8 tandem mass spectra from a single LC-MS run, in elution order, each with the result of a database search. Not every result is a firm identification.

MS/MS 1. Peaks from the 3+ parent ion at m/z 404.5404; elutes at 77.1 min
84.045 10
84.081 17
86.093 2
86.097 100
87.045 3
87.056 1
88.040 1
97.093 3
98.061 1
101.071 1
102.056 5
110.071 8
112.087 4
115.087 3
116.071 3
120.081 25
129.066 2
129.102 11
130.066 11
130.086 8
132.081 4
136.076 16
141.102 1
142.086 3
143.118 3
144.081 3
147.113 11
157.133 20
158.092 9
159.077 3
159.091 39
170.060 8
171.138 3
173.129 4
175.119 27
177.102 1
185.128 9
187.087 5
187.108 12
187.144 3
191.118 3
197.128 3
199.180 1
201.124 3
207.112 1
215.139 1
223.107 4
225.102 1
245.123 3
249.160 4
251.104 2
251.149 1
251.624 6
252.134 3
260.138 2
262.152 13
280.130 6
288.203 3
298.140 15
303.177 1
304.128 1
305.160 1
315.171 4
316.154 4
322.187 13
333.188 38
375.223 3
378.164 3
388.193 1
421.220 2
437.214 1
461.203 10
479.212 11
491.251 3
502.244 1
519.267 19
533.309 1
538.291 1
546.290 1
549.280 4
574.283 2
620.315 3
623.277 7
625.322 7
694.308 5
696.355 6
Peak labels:
  175.119 y1 +R
  262.152 y2 +S
  333.188 y3 +A
  519.267 y4 +W
  260.138 y4++
  620.315 y5 +T
  316.154 b2 +EK[+58.0055]
  479.212 b3 +Y
  158.092 y1-NH3
  245.123 y2-NH3
  502.244 y4-NH3
  251.624 y4-NH3++
  298.140 b2-H2O
  461.203 b3-H2O
  574.283 b4-H2O
  102.056 a1
  159.077 int AS
  187.144 int LT-CO
  197.128 int LT-H2O
  215.139 int LT
  84.045 imm(E-H2O)
  86.097 imm(L/I)
  112.087 imm(R-NH3)
  136.076 imm(Y)
  159.091 imm(W)
Proposed sequence: EK[+58.0055]YLTWASR
Chance of being right: 75%

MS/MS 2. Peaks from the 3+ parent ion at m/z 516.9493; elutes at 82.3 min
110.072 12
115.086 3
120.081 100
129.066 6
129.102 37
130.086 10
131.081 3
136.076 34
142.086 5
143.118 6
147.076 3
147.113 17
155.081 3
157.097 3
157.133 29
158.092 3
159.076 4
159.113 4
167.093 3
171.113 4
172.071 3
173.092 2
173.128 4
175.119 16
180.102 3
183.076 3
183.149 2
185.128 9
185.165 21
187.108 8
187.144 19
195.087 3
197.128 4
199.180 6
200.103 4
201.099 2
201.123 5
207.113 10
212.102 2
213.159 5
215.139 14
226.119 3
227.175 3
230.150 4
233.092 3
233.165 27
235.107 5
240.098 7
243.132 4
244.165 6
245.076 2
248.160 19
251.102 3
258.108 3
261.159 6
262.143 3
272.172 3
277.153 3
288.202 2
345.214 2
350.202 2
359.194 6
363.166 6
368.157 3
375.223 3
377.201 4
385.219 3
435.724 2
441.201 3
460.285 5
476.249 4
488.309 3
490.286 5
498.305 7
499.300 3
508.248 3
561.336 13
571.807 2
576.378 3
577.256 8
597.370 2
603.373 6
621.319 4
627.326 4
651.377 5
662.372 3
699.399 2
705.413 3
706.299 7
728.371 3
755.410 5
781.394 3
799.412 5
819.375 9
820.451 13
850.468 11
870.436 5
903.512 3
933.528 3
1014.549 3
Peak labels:
  147.113 y1 +K
  248.160 y2 +T
  377.201 y3 +E
  490.286 y4 +L
  603.373 y5 +L
  903.512 y7 +NK[+58.0055]
  261.159 b2 +FL
  129.102 y1-H2O
  130.086 y1-NH3
  230.150 y2-H2O
  359.194 y3-H2O
  180.102 y3-H2O++
  1014.549 y8-NH3
  571.807 y9-NH3++
  233.165 a2
  120.081 imm(F)
Proposed sequence: FLEQQNK[+58.0055]LLETK
Chance of being right: 75%

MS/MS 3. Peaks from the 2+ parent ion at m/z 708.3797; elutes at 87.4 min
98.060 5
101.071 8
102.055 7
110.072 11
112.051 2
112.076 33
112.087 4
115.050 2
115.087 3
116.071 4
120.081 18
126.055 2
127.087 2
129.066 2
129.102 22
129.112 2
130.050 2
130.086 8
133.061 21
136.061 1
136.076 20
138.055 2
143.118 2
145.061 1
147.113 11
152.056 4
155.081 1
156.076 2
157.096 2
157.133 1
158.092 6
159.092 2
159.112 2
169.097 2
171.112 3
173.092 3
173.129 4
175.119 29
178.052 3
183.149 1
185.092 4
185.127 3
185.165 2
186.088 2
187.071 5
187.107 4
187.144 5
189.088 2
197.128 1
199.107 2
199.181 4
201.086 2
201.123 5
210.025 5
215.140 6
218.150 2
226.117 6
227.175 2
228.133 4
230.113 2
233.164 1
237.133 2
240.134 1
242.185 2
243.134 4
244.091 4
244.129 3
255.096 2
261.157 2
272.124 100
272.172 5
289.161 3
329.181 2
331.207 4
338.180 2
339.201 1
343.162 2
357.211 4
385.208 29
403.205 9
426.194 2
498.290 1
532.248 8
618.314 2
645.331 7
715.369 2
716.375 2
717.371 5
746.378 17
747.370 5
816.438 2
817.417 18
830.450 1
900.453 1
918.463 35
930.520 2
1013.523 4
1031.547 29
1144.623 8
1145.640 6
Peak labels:
  175.119 y1 +R
  289.161 y2 +N
  403.205 y3 +N
  532.248 y4 +E
  645.331 y5 +I
  746.378 y6 +T
  817.417 y7 +A
  918.463 y8 +T
  1031.547 y9 +L
  1144.623 y10 +I
  272.124 b2 +DK[+27.9949]
  385.208 b3 +I
  498.290 b4 +L
  158.092 y1-NH3
  900.453 y8-H2O
  255.096 b2-NH3
  244.129 a2
  357.211 a3
  155.081 int TA-H2O
  173.092 int TA
  187.144 int LT-CO
  197.128 int LT-H2O
  199.181 int IL-CO
  215.140 int LT
  227.175 int IL
  243.134 int IE
  244.091 int EN
  102.055 imm(E)
  112.087 imm(R-NH3)
  129.112 imm(R)
Proposed sequence: DK[+27.9949]ILTATIENNR
Chance of being right: 65%
Runners-up: [+27.9949]-DKILTATIENNR [25%]
Too few site-determining ions to place the modification firmly.

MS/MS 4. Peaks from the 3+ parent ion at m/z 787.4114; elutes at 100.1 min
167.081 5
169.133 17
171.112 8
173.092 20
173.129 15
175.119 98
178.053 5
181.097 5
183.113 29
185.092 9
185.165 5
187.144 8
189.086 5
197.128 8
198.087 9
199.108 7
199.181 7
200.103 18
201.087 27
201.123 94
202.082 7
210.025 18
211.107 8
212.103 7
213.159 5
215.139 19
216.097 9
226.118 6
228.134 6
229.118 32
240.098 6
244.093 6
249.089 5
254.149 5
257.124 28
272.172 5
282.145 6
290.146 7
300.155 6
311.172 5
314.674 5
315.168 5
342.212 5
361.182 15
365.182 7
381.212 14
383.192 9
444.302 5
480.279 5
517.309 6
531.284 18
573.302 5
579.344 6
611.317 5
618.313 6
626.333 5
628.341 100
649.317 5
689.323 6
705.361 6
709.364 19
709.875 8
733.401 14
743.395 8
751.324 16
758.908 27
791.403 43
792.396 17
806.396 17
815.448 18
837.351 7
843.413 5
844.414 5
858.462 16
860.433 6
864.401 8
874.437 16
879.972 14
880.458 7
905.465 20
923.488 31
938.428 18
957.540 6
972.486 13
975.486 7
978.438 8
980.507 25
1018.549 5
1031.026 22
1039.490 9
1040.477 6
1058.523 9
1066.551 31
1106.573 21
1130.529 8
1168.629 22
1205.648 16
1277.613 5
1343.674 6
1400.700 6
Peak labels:
  175.119 y1 +R
  444.302 y3 +LR
  709.364 y12++
  758.908 y13++ +V
  815.448 y14++ +L
  879.972 y15++ +E
  923.488 y16++ +S
  980.507 y17++ +N
  1031.026 y18++ +T
  1066.551 y19++ +A
  229.118 b2 +EV
  300.155 b3 +A
  844.414 b8
  1400.700 y12-NH3
  211.107 b2-H2O
  282.145 b3-H2O
  383.192 b4-H2O
  201.123 a2
  315.168 int VQS
Proposed sequence: EVATNSELVQSGK[+27.9949]SEISELRR
Chance of being right: 35%
Runners-up: EVATNSELVQSGKSEIS[+27.9949]ELRR [20%]; EVATNSELVQSGKS[+27.9949]EISELRR [20%]; EVATNSELVQS[+27.9949]GKSEISELRR [15%]
Too few site-determining ions to place the modification firmly.

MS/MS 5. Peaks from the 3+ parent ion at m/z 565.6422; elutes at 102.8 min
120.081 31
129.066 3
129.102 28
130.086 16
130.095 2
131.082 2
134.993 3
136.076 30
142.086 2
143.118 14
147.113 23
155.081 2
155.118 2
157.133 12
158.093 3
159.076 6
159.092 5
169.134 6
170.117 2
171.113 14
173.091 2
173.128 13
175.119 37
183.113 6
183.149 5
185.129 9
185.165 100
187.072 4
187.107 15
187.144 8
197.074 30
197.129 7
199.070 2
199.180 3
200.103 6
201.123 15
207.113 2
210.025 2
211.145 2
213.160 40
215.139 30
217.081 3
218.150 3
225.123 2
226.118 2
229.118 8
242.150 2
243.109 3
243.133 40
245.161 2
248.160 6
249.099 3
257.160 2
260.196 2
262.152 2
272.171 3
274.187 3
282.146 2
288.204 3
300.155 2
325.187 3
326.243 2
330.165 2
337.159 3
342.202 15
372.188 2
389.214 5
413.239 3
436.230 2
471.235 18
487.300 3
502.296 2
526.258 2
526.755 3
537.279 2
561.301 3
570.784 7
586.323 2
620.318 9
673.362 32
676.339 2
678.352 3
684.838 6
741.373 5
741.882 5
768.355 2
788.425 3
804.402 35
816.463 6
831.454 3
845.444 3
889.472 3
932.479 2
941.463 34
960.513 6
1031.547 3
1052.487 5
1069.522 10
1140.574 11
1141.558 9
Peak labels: no ion series assigned
Proposed sequence: no confident match

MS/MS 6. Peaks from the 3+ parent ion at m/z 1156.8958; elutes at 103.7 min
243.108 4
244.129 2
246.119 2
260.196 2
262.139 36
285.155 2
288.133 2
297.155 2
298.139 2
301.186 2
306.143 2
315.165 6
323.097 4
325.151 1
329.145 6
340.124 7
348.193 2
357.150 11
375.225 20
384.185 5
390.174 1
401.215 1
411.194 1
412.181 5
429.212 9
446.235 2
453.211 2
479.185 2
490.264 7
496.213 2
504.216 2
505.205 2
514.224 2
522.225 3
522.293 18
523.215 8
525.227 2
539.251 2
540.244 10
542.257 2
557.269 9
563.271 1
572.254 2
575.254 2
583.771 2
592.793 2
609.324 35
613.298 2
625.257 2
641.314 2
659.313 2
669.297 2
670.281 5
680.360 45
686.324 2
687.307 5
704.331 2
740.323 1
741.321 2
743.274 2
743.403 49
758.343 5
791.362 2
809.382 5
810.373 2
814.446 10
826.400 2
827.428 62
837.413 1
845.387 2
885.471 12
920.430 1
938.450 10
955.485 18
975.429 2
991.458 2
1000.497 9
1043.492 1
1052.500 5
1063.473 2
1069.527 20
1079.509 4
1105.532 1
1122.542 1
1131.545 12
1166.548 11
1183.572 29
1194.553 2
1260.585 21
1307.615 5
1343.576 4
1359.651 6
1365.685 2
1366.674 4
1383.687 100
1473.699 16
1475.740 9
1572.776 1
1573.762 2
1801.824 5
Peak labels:
  490.264 y4
  743.403 y7 +PGV
  814.446 y8 +A
  885.471 y9 +A
  1000.497 y10 +D
  1131.545 y11 +M
  1260.585 y12 +E
  1359.651 y13 +V
  1473.699 y14 +N
  315.165 y6-NH3++
  557.269 y11-H2O++
  246.119 b4-H2O++
  810.373 b14-NH3++
  285.155 int GQV
  297.155 int AAPG
Proposed sequence: KNHEEEMNALRGQVGGEINVEMDAAPGVDLSR with an M+3 precursor
Chance of being right: 60%
Runners-up: KN[+0.9840]HEEEMNALRGQVGGEINVEMDAAPGVDLSR with an M+2 precursor [25%]
Deamidation and a 13C precursor both add about 1 Da.

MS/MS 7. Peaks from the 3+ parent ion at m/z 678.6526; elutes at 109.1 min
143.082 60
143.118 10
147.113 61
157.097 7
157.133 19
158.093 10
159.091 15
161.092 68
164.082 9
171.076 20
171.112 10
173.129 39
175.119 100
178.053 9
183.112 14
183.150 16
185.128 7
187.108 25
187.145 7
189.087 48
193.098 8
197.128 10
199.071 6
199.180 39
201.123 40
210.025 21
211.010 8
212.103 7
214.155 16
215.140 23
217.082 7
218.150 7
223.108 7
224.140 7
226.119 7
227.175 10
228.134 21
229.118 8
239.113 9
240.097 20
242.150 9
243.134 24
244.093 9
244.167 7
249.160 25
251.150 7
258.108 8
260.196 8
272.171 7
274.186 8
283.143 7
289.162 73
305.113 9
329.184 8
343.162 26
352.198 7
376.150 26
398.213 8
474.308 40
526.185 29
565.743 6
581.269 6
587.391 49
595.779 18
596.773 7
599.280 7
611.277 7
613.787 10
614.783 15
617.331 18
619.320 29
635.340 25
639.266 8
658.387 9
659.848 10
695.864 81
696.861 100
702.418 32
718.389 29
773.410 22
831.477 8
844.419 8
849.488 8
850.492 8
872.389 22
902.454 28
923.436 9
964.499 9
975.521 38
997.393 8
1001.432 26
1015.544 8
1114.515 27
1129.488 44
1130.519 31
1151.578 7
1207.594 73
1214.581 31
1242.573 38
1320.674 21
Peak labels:
  175.119 y1 +R
  274.186 y2 +V
  474.308 y4 +SL
  587.391 y5 +I
  702.418 y6 +D
  849.488 y7 +F
  964.499 y8 +D
  1207.594 y11 +GGE
  1320.674 y12 +L
  923.436 y17++
  189.087 b2 +ST
  158.093 y1-NH3
  831.477 y7-H2O
  595.779 y11-NH3++
  171.076 b2-H2O
  161.092 a2
  228.134 int LGG
  244.093 int GGE
  352.198 int THL
  850.492 y7 iso1
Proposed sequence: STN[+0.9840]GDTHLGGEDFDISLVR
Chance of being right: 90%
Modified residues: deamidation on N3 | Calculated mass: 2032.9338 Da

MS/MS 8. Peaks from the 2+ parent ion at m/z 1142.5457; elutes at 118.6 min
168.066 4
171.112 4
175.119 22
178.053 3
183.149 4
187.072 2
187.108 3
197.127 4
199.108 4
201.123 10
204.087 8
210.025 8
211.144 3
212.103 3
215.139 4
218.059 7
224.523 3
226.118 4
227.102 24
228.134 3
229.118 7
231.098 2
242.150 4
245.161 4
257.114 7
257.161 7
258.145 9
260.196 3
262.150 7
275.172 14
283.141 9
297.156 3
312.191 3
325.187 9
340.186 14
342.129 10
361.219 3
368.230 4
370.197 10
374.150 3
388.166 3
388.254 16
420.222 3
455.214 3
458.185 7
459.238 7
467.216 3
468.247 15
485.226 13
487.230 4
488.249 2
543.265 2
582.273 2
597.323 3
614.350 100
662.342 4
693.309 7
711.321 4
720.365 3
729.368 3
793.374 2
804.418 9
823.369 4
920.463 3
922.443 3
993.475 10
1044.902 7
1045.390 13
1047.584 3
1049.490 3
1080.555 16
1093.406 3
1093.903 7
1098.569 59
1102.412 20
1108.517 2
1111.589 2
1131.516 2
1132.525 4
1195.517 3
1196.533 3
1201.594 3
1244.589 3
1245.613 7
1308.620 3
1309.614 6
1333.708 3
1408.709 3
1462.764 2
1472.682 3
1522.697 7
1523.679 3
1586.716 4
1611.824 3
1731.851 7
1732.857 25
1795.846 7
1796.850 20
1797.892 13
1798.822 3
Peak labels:
  175.119 y1 +R
  262.150 y2 +S
  361.219 y3 +V
  662.342 y6 +TAE
  804.418 y8 +AA
  1195.517 y11 +M[+15.9949]ED
  1308.620 y12 +L
  793.374 y14++ +NY
  1795.846 y16 +PI
  374.150 b4
  487.230 b5 +I
  1731.851 y16-CH4SO
  459.238 a5
  1132.525 parent-H2O++
  1309.614 y12 iso1
  1732.857 y16-CH4SO iso1
  1796.850 y16 iso1
Proposed sequence: GVGC[+57.0215]IPINYLM[+15.9949]EDAATAEVSR with an M+2 precursor
Chance of being right: 60%
Runners-up: GVGC[+57.0215]IPIN[+0.9840]YLM[+15.9949]EDAATAEVSR with an M+1 precursor [15%]
Deamidation and a 13C precursor both add about 1 Da.

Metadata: Proteomic analysis of residues from an archaeological Ptolemaic Egyptian vase, to identify the ingredients of a ritual drink, alongside ancient DNA, metabolomics and synchrotron analyses. A single pulverized vase sample was processed by two preparations: direct peptide extraction and SDS protein digestion. Sample details: material: archaeological vase residue (pulverized pottery); extract: SDS digest with trypsin (S-Trap). The proteins underwent trypsin digestion. For these measurements the instrument was Q Exactive Plus and fragmentation was done by HCD.